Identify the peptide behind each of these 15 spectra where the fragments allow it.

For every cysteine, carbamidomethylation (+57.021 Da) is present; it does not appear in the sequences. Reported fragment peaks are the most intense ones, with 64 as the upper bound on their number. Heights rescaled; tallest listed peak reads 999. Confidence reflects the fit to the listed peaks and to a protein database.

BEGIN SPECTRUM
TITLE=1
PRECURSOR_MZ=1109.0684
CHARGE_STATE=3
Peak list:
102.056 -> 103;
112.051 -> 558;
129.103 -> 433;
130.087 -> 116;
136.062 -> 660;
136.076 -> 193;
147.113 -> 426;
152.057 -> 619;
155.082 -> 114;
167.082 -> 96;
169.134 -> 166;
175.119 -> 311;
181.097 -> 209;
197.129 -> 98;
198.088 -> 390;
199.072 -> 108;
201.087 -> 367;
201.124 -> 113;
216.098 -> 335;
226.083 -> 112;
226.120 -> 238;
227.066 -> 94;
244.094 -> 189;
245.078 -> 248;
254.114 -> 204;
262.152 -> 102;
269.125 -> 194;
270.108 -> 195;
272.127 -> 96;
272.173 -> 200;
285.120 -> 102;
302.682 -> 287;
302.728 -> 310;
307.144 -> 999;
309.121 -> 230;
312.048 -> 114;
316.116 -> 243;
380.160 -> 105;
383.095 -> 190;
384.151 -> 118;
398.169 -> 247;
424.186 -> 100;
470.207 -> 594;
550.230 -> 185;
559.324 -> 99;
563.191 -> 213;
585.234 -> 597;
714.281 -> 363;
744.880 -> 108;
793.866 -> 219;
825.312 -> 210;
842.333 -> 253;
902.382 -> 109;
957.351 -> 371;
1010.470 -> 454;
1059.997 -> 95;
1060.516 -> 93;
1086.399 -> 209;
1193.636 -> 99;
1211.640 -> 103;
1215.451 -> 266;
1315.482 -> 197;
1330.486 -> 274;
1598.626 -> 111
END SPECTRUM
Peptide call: unidentified

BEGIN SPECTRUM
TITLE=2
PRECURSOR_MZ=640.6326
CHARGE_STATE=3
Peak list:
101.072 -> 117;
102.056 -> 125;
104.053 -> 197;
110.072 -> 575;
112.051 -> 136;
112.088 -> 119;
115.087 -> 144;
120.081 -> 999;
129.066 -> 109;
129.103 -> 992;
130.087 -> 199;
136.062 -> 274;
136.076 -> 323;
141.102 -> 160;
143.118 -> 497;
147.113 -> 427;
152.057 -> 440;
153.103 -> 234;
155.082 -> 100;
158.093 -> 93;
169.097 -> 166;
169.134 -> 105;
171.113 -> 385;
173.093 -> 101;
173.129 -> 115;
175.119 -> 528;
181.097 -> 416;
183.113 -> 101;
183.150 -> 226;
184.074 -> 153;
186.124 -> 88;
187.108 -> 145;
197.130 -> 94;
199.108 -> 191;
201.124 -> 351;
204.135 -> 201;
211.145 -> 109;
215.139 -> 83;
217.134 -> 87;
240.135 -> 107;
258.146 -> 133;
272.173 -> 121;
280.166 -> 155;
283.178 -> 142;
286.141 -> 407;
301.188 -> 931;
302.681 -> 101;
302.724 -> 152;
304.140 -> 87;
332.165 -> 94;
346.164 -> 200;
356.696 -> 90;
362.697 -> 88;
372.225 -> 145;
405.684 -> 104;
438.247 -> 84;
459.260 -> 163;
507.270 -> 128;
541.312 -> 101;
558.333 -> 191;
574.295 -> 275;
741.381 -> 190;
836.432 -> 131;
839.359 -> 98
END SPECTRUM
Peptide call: KKSS[+79.9663]PM[+15.9949]MPTFMVSAPGK
Chance of being right: 45%
Next best: KKSSPM[+15.9949]MPT[+79.9663]FMVSAPGK, probability 20%; KKSSPMM[+15.9949]PT[+79.9663]FMVSAPGK, probability 20%; KKS[+79.9663]SPM[+15.9949]MPTFMVSAPGK, probability 10%
The fragments leave the site open.
Peak assignments (first sequence):
147.113  y1
204.135  y2
301.188  y3
372.225  y4
459.260  y5
836.432  y8
129.103  b2 2+
130.087  y1-NH3
186.124  y2-H2O
187.108  y2-NH3
283.178  y3-H2O
240.135  internal VSA-H2O
258.146  internal VSA
104.053  Imm-M
120.081  Imm-F

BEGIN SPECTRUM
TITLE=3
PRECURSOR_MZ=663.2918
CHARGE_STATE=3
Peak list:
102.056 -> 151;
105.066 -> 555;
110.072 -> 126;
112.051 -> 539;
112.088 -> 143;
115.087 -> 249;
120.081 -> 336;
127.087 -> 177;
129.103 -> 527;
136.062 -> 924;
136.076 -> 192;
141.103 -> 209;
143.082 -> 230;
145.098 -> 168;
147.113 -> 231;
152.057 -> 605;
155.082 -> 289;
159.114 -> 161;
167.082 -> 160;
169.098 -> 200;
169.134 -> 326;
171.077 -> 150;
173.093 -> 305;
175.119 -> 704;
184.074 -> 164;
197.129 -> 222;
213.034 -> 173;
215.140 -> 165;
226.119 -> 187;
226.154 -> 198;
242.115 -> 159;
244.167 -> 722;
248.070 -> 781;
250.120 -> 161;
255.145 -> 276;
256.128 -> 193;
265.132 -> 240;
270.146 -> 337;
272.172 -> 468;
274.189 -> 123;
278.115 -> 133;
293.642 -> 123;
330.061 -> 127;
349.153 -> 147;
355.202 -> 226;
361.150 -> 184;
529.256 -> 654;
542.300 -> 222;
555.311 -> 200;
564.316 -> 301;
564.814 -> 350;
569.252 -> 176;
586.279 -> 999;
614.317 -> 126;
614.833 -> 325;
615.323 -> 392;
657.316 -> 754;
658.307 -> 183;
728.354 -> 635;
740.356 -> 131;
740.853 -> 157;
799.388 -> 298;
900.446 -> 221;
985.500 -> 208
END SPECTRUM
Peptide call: SCLTSSSIT[+79.9663]ATAAAGPCPR
Chance of being right: 25%
Next best: SCLTSSS[+79.9663]ITATAAAGPCPR, probability 25%; SCLTS[+79.9663]SSITATAAAGPCPR, probability 20%; SCLTSS[+79.9663]SITATAAAGPCPR, probability 15%
The fragments leave the site open.
Peak assignments (first sequence):
175.119  y1
272.172  y2
529.256  y4
265.132  y4 2+
586.279  y5
293.642  y5 2+
657.316  y6
728.354  y7
799.388  y8
900.446  y9
248.070  b2
255.145  y2-NH3
569.252  y5-NH3
226.119  internal AGP
112.088  Imm-R-NH3

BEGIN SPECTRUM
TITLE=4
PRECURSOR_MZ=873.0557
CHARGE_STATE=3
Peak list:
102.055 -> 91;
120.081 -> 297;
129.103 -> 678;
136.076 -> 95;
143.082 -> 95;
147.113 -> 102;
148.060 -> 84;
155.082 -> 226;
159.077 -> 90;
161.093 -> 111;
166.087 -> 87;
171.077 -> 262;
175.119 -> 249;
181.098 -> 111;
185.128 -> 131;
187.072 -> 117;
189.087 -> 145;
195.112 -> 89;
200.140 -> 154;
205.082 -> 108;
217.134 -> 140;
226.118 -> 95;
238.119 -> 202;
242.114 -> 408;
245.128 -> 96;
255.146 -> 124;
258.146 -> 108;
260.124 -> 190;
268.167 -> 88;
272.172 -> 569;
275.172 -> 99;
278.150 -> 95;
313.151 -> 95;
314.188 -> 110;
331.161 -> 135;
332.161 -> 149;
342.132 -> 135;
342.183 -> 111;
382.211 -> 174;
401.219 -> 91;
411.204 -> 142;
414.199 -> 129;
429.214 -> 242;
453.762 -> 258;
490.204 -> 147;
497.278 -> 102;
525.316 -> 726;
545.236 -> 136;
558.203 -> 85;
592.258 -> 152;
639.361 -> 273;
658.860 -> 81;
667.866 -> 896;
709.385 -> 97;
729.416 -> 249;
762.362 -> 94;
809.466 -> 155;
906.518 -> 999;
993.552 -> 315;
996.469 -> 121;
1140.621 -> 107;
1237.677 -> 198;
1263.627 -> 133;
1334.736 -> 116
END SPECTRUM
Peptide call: not identified

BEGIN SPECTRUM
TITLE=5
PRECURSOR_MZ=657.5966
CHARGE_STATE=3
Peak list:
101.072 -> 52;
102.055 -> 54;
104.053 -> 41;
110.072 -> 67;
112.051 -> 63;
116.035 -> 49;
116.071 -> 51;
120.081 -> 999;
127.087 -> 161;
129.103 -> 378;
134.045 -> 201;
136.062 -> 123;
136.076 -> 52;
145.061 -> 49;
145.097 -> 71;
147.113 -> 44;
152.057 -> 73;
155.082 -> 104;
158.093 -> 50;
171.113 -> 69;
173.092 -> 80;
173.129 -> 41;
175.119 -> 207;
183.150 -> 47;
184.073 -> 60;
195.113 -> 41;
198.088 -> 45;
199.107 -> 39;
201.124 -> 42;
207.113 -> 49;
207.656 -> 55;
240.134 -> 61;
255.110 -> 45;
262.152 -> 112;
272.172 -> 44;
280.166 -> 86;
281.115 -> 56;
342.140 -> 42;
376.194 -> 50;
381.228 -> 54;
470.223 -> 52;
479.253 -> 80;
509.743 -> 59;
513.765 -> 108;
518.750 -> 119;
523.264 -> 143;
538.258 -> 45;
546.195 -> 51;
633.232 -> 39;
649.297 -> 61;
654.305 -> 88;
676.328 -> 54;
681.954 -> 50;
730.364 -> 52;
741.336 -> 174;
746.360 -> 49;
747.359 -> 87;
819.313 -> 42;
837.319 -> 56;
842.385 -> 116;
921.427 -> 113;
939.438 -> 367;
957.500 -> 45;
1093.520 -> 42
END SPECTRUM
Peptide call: SGS[+79.9663]QGM[+15.9949]SFGPPTSMFNSR
Chance of being right: 50%
Next best: SGSQGM[+15.9949]S[+79.9663]FGPPTSMFNSR, probability 25%; S[+79.9663]GSQGM[+15.9949]SFGPPTSMFNSR, probability 20%
The fragments leave the site open.
Peak assignments (first sequence):
175.119  y1
262.152  y2
376.194  y3
523.264  y4
654.305  y5
741.336  y6
842.385  y7
939.438  y8
470.223  y8 2+
518.750  y9 2+
1093.520  y10
145.061  b2
158.093  y1-NH3
921.427  y8-H2O
509.743  y9-H2O 2+
538.258  y10-H2O 2+
342.140  b4-H3PO4
546.195  b6-H3PO4
633.232  b7-H3PO4
837.319  b9-H3PO4
127.087  internal GP-CO
155.082  internal GP
171.113  internal PT-CO
195.113  internal PP
199.107  internal PT
101.072  Imm-Q
104.053  Imm-M
120.081  Imm-F

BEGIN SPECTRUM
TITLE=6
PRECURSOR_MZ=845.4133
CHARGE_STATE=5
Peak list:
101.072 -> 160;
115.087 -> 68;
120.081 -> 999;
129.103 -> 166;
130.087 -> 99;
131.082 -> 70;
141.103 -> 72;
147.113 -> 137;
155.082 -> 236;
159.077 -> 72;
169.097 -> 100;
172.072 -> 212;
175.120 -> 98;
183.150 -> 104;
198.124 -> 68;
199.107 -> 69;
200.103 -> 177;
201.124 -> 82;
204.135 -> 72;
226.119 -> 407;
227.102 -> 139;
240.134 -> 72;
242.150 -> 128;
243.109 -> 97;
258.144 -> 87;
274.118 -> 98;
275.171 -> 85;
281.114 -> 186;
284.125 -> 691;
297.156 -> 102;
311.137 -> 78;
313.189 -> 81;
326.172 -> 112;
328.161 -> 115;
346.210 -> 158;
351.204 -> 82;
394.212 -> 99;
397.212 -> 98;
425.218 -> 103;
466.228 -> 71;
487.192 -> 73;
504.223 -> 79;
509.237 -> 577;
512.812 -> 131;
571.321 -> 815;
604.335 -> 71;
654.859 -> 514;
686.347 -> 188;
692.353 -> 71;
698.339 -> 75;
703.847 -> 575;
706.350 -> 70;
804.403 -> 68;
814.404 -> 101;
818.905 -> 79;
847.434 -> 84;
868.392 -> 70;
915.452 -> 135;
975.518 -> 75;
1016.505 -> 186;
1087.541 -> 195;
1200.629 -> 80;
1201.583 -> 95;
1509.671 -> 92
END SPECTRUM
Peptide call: unassigned

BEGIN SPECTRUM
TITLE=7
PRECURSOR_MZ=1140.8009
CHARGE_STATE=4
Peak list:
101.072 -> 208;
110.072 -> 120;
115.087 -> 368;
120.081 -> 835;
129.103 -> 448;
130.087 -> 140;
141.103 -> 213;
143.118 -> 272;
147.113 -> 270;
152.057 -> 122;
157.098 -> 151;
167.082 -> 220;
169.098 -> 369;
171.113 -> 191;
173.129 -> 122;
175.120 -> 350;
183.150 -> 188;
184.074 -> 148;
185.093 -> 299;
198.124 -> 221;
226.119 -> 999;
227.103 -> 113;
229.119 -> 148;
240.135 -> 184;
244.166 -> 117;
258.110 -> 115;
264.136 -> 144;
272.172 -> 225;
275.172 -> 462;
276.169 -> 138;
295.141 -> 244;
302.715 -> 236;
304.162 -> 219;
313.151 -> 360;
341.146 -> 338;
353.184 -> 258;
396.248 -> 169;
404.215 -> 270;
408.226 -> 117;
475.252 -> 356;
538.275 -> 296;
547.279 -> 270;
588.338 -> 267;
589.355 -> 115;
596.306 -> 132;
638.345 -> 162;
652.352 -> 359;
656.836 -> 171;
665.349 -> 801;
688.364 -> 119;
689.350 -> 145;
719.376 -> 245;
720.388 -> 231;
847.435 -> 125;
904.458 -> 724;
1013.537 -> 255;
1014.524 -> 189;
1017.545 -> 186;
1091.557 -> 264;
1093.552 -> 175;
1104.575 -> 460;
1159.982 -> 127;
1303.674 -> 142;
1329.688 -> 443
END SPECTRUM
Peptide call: none found

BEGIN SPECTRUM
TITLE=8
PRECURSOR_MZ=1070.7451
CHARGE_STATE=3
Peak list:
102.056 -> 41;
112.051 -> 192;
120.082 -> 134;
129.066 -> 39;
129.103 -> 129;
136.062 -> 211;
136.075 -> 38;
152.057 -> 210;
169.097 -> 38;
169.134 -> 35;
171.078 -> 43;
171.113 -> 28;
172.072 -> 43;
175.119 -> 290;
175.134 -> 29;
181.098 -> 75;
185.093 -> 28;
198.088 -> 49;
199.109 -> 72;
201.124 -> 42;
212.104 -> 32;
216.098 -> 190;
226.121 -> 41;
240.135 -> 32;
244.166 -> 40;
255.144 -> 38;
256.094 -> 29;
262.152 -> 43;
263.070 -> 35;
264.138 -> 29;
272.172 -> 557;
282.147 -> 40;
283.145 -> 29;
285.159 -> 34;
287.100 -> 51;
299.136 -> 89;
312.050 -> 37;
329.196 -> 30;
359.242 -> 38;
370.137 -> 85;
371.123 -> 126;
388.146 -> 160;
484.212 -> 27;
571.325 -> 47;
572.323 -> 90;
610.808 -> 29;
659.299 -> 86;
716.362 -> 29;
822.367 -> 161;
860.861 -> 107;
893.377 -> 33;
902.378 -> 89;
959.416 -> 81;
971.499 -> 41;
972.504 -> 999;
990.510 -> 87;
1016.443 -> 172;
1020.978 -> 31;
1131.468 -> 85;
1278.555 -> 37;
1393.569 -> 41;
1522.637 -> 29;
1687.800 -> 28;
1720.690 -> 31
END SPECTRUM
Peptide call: no confident match

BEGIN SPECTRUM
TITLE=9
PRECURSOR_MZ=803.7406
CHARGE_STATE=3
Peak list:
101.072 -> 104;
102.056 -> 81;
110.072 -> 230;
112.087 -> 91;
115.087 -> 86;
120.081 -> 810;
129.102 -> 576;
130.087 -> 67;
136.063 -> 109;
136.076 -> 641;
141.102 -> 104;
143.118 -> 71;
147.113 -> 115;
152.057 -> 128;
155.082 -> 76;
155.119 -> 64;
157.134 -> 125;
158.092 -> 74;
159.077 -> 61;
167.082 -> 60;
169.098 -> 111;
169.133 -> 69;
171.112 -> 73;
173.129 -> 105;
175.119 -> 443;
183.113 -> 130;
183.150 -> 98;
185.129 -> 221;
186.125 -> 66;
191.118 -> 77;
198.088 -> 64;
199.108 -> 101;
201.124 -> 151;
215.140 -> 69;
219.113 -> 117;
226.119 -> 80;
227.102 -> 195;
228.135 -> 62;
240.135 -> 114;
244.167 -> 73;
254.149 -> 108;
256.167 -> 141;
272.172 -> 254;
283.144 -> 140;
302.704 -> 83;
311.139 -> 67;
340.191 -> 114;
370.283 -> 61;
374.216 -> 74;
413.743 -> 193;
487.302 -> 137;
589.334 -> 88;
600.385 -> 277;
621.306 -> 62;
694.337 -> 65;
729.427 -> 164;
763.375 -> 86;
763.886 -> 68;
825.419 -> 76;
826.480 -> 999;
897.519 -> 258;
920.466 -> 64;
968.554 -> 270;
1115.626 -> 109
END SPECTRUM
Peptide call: KLKTYCGS[+79.9663]LYFAAPELLQAR
Chance of being right: 50%
Next best: KLKT[+79.9663]YCGSLYFAAPELLQAR, probability 25%; KLKTYCGSLY[+79.9663]FAAPELLQAR, probability 20%
The fragments leave the site open.
Peak assignments (first sequence):
175.119  y1
374.216  y3
487.302  y4
600.385  y5
729.427  y6
826.480  y7
413.743  y7 2+
897.519  y8
968.554  y9
1115.626  y10
370.283  b3
158.092  y1-NH3
920.466  b8-H3PO4
141.102  internal AP-CO
169.098  internal AP
191.118  internal FA-CO
199.108  internal PE-CO
219.113  internal FA
227.102  internal PE
240.135  internal AAP
283.144  internal YF-CO
311.139  internal YF
340.191  internal PEL
101.072  Imm-Q
102.056  Imm-E
112.087  Imm-R-NH3
120.081  Imm-F
136.076  Imm-Y

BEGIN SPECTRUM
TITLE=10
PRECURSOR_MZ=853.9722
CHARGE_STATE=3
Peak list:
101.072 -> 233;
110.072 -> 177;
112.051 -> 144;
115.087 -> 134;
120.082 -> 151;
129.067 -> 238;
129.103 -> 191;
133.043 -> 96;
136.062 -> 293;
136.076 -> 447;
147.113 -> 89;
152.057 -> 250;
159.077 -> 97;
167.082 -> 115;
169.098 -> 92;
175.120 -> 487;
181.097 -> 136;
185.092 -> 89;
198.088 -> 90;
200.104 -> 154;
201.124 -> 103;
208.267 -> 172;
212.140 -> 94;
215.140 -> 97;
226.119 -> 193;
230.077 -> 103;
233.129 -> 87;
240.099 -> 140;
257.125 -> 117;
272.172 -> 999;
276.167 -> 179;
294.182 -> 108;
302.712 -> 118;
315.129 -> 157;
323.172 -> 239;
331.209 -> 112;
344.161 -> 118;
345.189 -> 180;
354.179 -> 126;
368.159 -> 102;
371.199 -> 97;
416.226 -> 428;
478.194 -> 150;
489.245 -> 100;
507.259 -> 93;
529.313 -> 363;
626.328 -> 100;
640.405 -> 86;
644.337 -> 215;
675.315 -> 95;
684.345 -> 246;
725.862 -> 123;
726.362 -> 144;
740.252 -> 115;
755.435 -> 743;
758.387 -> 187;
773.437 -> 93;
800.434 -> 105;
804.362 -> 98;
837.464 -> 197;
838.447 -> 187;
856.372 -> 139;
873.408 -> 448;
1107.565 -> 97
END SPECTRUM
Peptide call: no confident match

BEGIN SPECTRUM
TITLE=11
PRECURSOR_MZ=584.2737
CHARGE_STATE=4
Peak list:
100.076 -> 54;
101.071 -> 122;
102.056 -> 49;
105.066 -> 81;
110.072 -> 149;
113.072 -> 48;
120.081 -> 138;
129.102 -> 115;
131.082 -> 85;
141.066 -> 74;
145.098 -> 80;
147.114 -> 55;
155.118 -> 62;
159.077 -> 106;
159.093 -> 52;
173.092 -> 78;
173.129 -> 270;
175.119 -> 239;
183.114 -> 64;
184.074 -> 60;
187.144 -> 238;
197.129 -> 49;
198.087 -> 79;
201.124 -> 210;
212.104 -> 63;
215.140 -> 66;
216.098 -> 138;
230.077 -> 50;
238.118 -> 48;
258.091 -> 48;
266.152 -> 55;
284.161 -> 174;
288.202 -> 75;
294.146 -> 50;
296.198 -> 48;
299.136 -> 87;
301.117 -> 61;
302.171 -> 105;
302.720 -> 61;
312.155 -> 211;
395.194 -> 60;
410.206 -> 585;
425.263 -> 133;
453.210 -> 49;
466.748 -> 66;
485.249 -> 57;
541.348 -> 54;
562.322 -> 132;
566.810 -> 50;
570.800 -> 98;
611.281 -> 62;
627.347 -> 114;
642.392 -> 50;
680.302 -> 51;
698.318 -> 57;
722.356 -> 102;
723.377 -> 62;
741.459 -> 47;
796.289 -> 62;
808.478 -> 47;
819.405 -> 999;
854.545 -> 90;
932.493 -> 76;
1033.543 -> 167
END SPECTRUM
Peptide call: none found

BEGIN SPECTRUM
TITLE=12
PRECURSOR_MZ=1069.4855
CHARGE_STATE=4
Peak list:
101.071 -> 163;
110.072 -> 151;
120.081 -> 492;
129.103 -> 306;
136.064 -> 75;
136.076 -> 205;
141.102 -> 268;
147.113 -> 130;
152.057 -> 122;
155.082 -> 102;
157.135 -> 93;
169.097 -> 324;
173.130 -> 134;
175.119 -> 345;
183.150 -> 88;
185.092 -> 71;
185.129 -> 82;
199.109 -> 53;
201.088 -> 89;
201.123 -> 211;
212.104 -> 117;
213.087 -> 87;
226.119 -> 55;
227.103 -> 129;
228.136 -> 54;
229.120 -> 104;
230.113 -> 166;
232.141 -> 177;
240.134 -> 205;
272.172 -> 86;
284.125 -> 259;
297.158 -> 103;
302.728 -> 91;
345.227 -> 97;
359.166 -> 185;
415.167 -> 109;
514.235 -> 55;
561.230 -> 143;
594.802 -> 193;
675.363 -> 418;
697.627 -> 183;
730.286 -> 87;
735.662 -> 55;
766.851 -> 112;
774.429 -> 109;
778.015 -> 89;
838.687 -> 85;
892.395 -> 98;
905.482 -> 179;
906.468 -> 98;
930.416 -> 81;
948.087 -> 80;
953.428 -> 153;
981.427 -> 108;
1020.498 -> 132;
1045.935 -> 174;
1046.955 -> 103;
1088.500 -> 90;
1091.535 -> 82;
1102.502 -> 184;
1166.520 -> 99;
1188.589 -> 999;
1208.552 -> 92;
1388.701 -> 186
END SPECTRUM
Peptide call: no peptide assigned

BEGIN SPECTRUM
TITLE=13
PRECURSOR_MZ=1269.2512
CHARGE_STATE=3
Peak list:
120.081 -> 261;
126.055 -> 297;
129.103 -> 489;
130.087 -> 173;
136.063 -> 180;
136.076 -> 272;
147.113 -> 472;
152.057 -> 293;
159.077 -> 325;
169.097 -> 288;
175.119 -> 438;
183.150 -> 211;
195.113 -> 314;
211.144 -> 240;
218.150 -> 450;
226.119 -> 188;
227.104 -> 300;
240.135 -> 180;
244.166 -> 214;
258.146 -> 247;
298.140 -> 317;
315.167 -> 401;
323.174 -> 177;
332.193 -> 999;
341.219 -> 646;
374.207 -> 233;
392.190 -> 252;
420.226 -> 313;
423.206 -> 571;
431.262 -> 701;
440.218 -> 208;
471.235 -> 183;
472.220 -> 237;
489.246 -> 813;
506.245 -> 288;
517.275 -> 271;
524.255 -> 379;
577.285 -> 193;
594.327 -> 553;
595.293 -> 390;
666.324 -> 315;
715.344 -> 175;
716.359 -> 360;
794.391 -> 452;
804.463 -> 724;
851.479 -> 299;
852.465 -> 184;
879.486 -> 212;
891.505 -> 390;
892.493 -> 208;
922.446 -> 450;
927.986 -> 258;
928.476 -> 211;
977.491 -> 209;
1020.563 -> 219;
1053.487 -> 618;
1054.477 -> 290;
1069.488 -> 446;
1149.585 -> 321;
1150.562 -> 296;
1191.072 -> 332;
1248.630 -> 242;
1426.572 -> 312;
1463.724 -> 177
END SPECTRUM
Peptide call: unassigned

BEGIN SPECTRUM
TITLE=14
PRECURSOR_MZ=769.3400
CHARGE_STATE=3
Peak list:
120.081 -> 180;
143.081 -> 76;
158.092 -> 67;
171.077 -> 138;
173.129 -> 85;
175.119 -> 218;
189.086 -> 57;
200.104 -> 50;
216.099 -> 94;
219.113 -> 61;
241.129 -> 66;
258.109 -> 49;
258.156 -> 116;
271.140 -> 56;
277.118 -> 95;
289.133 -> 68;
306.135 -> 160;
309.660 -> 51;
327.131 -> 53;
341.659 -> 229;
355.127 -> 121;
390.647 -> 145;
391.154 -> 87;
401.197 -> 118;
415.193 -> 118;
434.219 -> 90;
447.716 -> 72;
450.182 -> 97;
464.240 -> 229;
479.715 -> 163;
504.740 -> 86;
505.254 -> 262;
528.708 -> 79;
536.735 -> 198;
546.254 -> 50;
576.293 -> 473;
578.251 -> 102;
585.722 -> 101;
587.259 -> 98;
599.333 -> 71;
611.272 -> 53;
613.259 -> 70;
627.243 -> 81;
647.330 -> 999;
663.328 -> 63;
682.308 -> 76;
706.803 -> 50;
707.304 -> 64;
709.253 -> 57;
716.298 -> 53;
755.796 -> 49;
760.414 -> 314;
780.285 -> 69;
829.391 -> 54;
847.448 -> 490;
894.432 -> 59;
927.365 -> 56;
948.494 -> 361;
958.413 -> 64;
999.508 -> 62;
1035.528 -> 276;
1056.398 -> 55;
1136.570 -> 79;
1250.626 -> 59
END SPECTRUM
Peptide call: TRS[+79.9663]HM[+15.9949]AFENTSTSIAAAQMR
Chance of being right: 98%
Next best: none
Molecular formula: C90H149N30O35PS2
Intensity explained: 84%
Backbone bonds with an ion: 15 of 19
Peak assignments:
175.119  y1
434.219  y3
505.254  y4
576.293  y5
647.330  y6
760.414  y7
847.448  y8
948.494  y9
1035.528  y10
1136.570  y11
1250.626  y12
258.156  b2
709.253  b5
355.127  b5 2+
780.285  b6
390.647  b6 2+
927.365  b7
1056.398  b8
528.708  b8 2+
585.722  b9 2+
158.092  y1-NH3
289.133  y2-NH3
241.129  b2-NH3
464.240  b4-H3PO4
611.272  b5-H3PO4
306.135  b5-H3PO4 2+
682.308  b6-H3PO4
716.298  b6-CH4SO
341.659  b6-H3PO4 2+
415.193  b7-H3PO4 2+
958.413  b8-H3PO4
479.715  b8-H3PO4 2+
536.735  b9-H3PO4 2+
587.259  b10-H3PO4 2+
627.243  b10-H2O 2+
143.081  internal AA
171.077  internal TS-H2O
189.086  internal TS
200.104  internal AQ
216.099  internal NT
219.113  internal AF
271.140  internal AAQ
277.118  internal FE
120.081  Imm-F
391.154  b6 2+ isotope

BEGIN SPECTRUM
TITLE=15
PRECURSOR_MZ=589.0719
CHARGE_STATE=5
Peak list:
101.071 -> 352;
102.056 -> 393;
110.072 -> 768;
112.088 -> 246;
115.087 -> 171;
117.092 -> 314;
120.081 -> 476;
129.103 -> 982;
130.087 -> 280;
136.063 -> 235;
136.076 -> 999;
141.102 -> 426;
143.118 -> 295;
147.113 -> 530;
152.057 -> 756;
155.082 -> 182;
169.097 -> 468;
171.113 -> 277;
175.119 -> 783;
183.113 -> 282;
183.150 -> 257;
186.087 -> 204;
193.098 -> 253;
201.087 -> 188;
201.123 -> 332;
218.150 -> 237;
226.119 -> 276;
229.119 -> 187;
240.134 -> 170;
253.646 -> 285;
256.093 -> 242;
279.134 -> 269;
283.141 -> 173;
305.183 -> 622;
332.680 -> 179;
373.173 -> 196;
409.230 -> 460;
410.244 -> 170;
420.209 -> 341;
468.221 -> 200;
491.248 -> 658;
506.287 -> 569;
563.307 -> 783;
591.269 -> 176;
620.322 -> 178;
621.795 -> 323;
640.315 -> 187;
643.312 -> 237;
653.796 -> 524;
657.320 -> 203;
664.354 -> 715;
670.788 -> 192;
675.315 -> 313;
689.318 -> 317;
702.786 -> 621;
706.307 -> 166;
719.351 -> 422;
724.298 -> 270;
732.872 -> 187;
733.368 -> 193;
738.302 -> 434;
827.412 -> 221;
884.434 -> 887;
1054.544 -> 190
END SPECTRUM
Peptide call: no confident match

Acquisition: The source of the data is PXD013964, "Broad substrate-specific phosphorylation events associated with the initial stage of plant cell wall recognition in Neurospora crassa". The sample derives from Neurospora crassa. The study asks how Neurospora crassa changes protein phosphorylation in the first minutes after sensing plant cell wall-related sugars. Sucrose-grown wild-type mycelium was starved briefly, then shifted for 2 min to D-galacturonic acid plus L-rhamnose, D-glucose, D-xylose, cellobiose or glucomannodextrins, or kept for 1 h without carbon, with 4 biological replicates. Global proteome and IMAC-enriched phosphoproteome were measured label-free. The instrument used was Q Exactive.